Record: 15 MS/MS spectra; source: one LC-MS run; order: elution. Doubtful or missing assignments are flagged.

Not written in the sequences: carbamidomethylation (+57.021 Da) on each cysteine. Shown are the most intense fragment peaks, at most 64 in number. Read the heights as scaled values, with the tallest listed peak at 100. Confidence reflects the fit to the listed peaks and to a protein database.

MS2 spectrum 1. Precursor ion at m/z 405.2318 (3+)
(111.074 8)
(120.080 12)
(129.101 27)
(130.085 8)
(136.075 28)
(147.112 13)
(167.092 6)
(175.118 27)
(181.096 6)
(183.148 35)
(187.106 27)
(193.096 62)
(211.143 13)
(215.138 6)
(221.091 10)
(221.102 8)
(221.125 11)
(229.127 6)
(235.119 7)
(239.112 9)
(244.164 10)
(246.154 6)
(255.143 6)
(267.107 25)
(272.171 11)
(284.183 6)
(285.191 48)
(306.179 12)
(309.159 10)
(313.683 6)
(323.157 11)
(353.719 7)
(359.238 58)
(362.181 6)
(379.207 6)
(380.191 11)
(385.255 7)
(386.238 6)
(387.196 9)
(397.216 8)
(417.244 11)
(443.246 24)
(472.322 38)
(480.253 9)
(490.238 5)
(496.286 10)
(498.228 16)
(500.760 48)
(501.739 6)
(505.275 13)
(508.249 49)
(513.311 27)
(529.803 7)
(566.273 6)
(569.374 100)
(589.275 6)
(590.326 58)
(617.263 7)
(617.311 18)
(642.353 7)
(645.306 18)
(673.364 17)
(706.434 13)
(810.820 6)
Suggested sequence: HELQHPIIAR 99%
Peak assignments:
569.374: y(5)
359.238: y(3)
508.249: b(4)
285.191: y(5)^2
472.322: y(4)
175.118: y(1)
267.107: b(2)
617.311: a(5)
645.306: b(5)
706.434: y(6)
323.157: b(5)^2
380.191: b(3)
239.112: a(2)
480.253: a(4)
353.719: y(6)^2
529.803: y(9)-H2O^2
246.154: y(2)
379.207: internal-LQH
229.127: y(2)-NH3
362.181: b(3)-H2O
490.238: b(4)-H2O

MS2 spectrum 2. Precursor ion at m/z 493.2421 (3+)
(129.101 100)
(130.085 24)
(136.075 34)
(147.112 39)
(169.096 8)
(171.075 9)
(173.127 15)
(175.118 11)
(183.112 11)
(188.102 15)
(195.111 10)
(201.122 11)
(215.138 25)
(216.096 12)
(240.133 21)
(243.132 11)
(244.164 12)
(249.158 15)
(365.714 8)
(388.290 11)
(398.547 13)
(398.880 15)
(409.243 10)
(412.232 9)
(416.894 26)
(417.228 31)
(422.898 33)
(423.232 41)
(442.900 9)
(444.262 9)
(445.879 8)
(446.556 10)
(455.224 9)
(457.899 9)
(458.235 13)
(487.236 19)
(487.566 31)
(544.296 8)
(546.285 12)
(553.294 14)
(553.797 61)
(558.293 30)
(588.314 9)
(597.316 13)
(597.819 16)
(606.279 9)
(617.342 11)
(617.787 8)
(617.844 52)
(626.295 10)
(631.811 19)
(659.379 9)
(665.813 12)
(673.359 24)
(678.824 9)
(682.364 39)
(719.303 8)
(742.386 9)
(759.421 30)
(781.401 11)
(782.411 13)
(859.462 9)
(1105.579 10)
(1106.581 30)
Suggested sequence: NTM[Oxidation]GAQEAHIYVK 99%
Peak assignments:
129.101: y(1)-H2O
147.112: y(1)
136.075: imm Y
487.566: precursor-NH3^3
558.293: y(10)^2
130.085: y(1)-NH3
487.236: precursor-H2O^3
631.811: y(11)^2
188.102: a(2)
216.096: b(2)
409.243: y(3)
659.379: y(5)
859.462: y(7)
455.224: y(12)^3
365.714: y(6)^2

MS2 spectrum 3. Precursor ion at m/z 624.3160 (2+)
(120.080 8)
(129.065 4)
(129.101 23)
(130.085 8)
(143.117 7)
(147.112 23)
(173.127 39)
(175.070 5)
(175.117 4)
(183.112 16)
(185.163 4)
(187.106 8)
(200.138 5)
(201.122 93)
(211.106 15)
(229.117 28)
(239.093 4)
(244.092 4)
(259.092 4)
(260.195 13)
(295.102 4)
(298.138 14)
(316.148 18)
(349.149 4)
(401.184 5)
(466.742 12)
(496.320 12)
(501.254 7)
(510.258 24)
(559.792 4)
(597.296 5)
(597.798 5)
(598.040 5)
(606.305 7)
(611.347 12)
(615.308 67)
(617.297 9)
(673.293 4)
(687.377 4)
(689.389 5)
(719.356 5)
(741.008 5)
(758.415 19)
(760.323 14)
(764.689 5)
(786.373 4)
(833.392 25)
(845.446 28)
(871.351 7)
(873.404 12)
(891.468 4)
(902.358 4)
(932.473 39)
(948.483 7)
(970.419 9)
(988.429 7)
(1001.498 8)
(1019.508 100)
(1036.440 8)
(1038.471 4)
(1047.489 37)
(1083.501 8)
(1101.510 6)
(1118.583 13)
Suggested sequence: EVSSSFDHVIK 99%
Peak assignments:
1019.508: y(9)
201.122: a(2)
615.308: precursor-H2O^2
932.473: y(8)
845.446: y(7)
229.117: b(2)
510.258: y(9)^2
147.112: y(1)
129.101: y(1)-H2O
758.415: y(6)
316.148: b(3)
211.106: b(2)-H2O
298.138: b(3)-H2O
1118.583: y(10)
260.195: y(2)
496.320: y(4)
611.347: y(5)
466.742: y(8)^2
970.419: b(9)-H2O
1083.501: b(10)-H2O
187.106: internal-VS
130.085: y(1)-NH3
120.080: imm F
1001.498: y(9)-H2O
871.351: b(8)-H2O
988.429: b(9)
501.254: y(9)-H2O^2
1101.510: b(10)
175.070: internal-SS
559.792: y(10)^2

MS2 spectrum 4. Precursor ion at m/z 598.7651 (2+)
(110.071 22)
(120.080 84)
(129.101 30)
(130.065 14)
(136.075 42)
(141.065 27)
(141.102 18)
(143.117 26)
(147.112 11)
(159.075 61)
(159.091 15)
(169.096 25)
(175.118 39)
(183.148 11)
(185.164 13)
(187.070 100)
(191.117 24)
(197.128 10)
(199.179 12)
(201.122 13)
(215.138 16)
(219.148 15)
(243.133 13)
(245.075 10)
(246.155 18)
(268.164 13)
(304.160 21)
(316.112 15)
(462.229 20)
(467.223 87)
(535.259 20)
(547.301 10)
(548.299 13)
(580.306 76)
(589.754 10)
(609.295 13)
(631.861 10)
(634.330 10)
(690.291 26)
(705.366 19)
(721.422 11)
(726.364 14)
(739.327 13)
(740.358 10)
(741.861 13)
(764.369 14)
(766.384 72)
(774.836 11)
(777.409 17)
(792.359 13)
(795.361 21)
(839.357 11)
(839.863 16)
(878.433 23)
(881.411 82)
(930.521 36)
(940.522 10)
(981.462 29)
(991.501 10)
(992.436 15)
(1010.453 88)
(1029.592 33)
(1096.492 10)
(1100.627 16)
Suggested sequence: GEEDWLYER 99%
Peak assignments:
187.070: b(2)
1010.453: y(7)
467.223: y(3)
881.411: y(6)
580.306: y(4)
766.384: y(5)
159.075: a(2)
136.075: imm Y
175.118: y(1)
304.160: y(2)
316.112: b(3)
992.436: y(7)-H2O
159.091: imm W
245.075: internal-ED
589.754: precursor-H2O^2

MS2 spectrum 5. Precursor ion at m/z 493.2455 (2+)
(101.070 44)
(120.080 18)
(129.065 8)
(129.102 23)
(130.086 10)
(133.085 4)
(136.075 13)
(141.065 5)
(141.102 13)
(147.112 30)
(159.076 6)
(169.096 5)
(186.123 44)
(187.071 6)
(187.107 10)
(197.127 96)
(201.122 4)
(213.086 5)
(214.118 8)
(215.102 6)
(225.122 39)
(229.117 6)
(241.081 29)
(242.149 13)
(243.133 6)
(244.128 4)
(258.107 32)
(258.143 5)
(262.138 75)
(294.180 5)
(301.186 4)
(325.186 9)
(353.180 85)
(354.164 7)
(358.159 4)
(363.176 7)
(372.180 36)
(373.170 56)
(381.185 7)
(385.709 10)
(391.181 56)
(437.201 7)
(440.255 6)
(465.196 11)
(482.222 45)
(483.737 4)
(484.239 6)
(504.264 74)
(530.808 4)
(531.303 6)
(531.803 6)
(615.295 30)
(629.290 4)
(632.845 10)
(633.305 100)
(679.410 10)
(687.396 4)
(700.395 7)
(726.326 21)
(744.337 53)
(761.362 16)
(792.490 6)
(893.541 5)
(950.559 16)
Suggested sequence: [Gln->pyro-Glu]-QLQELEDK 99%
Peak assignments:
633.305: y(5)
197.127: a(2)
353.180: b(3)
262.138: y(2)
504.264: y(4)
391.181: y(3)
373.170: y(3)-H2O
744.337: y(6)-NH3
482.222: b(4)
101.070: imm Q
225.122: b(2)
372.180: y(6)-H2O^2
258.107: internal-QE
147.112: y(1)
615.295: y(5)-H2O
129.102: y(1)-H2O
761.362: y(6)
242.149: internal-LQ
465.196: b(4)-NH3
130.086: y(1)-NH3
325.186: a(3)
381.185: y(6)^2
243.133: internal-EL
484.239: precursor-H2O^2
358.159: internal-LED
244.128: y(2)-H2O

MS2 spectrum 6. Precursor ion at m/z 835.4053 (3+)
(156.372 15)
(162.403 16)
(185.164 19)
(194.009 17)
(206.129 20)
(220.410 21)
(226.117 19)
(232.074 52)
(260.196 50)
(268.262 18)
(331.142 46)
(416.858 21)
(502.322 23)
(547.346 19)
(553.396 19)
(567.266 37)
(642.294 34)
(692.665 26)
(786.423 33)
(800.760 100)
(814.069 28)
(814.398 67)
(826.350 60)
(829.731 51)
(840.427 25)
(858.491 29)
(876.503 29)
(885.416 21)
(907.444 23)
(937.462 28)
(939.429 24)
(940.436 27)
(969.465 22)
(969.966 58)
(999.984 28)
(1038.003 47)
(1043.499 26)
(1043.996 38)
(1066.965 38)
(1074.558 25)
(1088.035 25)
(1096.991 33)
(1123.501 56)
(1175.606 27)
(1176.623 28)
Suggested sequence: ACVVHGSDLKDM[Oxidation]TSEQLDEILK 99%
Peak assignments:
814.398: precursor-CH4SO^3 13C
826.350: b(8)
232.074: b(2)
829.731: precursor-NH3^3
260.196: y(2)
1038.003: y(18)^2
331.142: b(3)
567.266: b(5)
858.491: y(7)
814.069: precursor-CH4SO^3
937.462: y(17)-CH4SO^2
1175.606: y(10)
940.436: b(9) 13C
1074.558: y(9)
939.429: b(9)
502.322: y(4)
969.465: y(17)^2

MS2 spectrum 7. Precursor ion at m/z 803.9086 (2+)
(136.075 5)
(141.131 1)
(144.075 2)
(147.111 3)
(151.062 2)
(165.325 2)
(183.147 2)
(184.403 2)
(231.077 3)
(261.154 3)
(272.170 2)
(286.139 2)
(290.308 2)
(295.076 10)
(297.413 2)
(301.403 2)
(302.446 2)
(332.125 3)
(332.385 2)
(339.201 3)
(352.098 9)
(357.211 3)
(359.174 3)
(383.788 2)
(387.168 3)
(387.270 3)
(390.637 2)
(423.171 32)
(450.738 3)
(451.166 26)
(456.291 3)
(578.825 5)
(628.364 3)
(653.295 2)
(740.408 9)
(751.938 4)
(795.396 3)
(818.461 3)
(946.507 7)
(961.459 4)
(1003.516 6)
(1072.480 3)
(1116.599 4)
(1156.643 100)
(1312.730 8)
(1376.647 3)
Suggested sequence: M[Oxidation]M[Oxidation]GVPLQCSALLVR 90%
Peak assignments:
1156.643: y(10)
423.171: a(4)
451.166: b(4)
295.076: b(2)
352.098: b(3)
1312.730: y(12)
946.507: y(8)
578.825: y(10)^2
339.201: internal-PLQ
387.168: b(4)-CH4SO
628.364: y(11)^2
795.396: precursor-NH3^2
231.077: b(2)-CH4SO
387.270: y(3)

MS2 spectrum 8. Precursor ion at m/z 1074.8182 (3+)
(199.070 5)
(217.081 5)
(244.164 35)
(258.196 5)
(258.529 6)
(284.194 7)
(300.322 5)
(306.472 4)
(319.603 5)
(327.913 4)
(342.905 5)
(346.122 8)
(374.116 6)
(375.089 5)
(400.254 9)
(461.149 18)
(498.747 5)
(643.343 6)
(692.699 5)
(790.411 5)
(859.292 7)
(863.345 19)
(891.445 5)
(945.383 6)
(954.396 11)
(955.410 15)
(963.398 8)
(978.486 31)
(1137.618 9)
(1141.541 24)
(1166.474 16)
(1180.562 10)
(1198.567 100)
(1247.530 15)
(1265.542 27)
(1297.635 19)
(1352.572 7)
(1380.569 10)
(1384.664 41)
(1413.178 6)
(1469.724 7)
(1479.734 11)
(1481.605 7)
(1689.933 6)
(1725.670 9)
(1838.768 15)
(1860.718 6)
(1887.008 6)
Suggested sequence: ESETCDHPPIVSEEDISVGYSTFQDGVPK 99%
Peak assignments:
1198.567: y(11)
1384.664: y(13)
244.164: y(2)
978.486: y(9)
1265.542: b(11)
1141.541: y(10)
1297.635: y(12)
863.345: b(15)^2
461.149: internal-SEED
1166.474: b(10)
1247.530: b(11)-H2O
1838.768: b(16)
1479.734: y(14)-H2O
954.396: b(17)-H2O^2
1180.562: y(11)-H2O
1725.670: b(15)
400.254: y(4)
963.398: b(17)^2
346.122: b(3)
859.292: b(7)
1481.605: b(13)
1352.572: b(12)
374.116: internal-EED
643.343: y(6)
891.445: y(8)
217.081: b(2)
199.070: b(2)-H2O
790.411: y(7)

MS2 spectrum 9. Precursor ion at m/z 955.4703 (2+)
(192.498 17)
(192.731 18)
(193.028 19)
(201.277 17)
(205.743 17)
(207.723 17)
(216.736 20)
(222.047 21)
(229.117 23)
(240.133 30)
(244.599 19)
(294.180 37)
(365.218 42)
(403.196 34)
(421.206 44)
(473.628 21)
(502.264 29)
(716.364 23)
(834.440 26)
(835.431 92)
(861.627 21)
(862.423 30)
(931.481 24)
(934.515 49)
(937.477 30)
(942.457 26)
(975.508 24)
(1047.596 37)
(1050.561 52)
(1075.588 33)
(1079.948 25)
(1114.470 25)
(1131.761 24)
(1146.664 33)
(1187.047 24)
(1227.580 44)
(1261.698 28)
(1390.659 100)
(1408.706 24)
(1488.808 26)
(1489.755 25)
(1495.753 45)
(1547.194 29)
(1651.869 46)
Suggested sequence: SVSFVYYQQTLQGDFK 90%
Peak assignments:
1390.659: y(11)
1227.580: y(10)
421.206: b(4)
294.180: y(2)
403.196: b(4)-H2O
862.423: y(14)^2
502.264: b(5)-H2O
1489.755: y(12)

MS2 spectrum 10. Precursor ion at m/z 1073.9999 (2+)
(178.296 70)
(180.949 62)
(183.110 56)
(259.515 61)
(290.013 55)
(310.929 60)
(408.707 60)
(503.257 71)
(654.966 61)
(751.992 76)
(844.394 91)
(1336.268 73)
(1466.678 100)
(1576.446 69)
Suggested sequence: SLEGFFIYEEEGSGVPGSSR 60%
Peak assignments:
1466.678: y(14)
503.257: y(5)
183.110: b(2)-H2O

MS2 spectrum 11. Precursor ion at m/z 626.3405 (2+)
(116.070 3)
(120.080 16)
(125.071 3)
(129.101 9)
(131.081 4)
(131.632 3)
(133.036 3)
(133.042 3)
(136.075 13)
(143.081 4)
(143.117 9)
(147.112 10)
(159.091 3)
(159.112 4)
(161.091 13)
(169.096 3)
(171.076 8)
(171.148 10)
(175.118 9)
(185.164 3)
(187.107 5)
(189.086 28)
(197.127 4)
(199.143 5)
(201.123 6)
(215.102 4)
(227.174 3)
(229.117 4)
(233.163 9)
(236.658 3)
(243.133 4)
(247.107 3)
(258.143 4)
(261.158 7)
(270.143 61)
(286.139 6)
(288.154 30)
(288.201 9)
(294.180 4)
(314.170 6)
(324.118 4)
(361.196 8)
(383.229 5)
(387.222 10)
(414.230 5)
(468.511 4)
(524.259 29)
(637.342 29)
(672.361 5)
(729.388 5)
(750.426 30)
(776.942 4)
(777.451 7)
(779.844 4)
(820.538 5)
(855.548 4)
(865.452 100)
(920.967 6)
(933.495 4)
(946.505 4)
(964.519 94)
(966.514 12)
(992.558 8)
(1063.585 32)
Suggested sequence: TSVVDLLYWR 99%
Peak assignments:
865.452: y(6)
964.519: y(7)
270.143: b(3)-H2O
1063.585: y(8)
288.154: b(3)
750.426: y(5)
524.259: y(3)
637.342: y(4)
189.086: b(2)
161.091: a(2)
136.075: imm Y
387.222: b(4)
171.148: internal-VV-CO
175.118: y(1)
171.076: b(2)-H2O
361.196: y(2)
201.123: internal-DL-CO
314.170: internal-VVD
187.107: internal-SV
199.143: internal-VV
946.505: y(7)-H2O
215.102: internal-VD
159.112: internal-SV-CO
229.117: internal-DL
227.174: internal-LL
159.091: imm W
169.096: internal-SV-H2O

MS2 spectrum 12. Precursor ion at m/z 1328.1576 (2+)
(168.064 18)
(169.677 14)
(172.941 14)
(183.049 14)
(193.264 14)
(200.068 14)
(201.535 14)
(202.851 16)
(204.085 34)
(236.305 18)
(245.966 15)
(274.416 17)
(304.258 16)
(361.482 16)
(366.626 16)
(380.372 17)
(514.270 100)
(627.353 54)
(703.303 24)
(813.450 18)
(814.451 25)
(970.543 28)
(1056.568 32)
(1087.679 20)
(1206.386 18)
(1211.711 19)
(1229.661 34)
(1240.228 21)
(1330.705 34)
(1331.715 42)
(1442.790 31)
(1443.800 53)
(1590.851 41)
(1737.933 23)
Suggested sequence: ASGVCIDSEFFLTTASGVSVLPQNR 90%
Peak assignments:
514.270: y(4)
627.353: y(5)
1443.800: y(14) 13C
1056.568: y(10)
1442.790: y(14)
703.303: b(7)
813.450: y(7)

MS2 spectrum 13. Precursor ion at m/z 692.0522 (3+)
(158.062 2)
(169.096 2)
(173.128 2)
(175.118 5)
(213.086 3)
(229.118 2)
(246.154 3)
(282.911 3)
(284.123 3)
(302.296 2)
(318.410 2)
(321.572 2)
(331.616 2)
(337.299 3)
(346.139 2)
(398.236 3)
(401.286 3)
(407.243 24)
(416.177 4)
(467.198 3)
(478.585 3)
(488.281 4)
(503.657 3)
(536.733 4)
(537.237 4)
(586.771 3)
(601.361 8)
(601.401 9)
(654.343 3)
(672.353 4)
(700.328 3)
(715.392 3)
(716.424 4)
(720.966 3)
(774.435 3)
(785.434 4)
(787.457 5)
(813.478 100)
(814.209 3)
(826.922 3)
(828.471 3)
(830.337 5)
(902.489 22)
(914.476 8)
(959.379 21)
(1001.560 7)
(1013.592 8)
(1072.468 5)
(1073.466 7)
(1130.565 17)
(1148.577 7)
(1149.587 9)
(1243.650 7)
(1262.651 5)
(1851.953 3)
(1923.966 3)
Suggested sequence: EKLDSVIEFSIPDSLLIR 99%
Peak assignments:
813.478: y(7)
407.243: y(7)^2
1130.565: b(10)-H2O
1149.587: b(10) 13C
601.401: y(5)
914.476: b(8)
1013.592: y(9)
1148.577: b(10)
1243.650: b(11)-H2O
175.118: y(1)
785.434: b(7)
716.424: y(6)
672.353: b(6)
213.086: internal-PD
654.343: b(6)-H2O
401.286: y(3)
398.236: y(7)-H2O^2
229.118: internal-LD

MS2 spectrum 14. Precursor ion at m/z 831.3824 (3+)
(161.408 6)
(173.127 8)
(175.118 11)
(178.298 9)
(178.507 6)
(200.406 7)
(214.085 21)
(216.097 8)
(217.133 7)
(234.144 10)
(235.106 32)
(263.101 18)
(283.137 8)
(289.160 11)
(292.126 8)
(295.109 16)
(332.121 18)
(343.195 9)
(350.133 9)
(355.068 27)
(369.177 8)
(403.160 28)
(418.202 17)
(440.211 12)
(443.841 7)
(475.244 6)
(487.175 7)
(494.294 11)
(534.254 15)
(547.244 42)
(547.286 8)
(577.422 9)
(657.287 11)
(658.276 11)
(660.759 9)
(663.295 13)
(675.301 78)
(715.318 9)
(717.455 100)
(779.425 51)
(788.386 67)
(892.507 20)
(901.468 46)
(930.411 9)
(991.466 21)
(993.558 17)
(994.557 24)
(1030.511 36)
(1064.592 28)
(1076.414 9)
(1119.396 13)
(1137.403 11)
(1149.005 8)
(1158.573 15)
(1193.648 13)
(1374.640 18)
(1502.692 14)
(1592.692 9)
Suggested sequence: FM[Oxidation]YDSFDNTYQATIGIDFLSK 90%
Peak assignments:
779.425: y(7)
1064.592: y(10)
892.507: y(8)
993.558: y(9)
295.109: b(2)
1119.396: b(9)-H2O
1137.403: b(9)
494.294: y(4)
234.144: y(2)
Apparently also in the isolation window: DFSALESQLQDTQELLQEENR, charge 3, m/z 831.73; its peaks: y(1) 175.118, b(2) 263.101, y(2) 289.160, b(3) 350.133, y(3) 418.202, b(5) 534.254, y(4) 547.244, b(6) 663.295, y(5) 675.301, y(6) 788.386, y(7) 901.468, b(9) 991.466, y(8) 1030.511, y(9) 1158.573, y(11) 1374.640, y(12) 1502.692, b(14) 1592.692

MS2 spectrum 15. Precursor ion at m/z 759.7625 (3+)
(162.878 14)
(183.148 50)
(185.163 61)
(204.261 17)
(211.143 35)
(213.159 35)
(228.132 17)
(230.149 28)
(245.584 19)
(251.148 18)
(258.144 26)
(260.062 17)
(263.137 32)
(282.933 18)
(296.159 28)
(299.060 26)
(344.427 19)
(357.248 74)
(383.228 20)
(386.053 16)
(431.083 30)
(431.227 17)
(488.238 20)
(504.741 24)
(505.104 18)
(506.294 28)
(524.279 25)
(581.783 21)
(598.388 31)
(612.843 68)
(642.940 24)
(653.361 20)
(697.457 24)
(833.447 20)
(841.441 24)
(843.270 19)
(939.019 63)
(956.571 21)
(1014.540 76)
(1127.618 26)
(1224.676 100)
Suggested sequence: VISTPPTPIFPISDDVGAIPIK 90%
Peak assignments:
1224.676: y(12)
1014.540: y(10)
357.248: y(3)
612.843: y(12)^2
939.019: y(18)^2
185.163: a(2)
183.148: internal-PI-CO
211.143: internal-PI
213.159: b(2)
598.388: y(6)
296.159: internal-TPP
506.294: internal-PPTPI
1127.618: y(11)
697.457: y(7)
383.228: b(4)-H2O
833.447: y(16)-NH3^2
653.361: internal-PPTPIF
228.132: internal-VGA

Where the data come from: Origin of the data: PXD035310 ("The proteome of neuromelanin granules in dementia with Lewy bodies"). Sample from Homo sapiens. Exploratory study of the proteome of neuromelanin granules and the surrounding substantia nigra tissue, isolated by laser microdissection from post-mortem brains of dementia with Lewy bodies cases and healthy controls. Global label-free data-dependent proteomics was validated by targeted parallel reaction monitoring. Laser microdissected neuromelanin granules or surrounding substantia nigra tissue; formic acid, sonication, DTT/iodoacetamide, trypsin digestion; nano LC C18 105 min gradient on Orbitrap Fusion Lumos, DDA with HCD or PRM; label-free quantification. The peptides result from digestion with trypsin. Acquisition details: instrument Orbitrap Fusion Lumos, fragmentation HCD.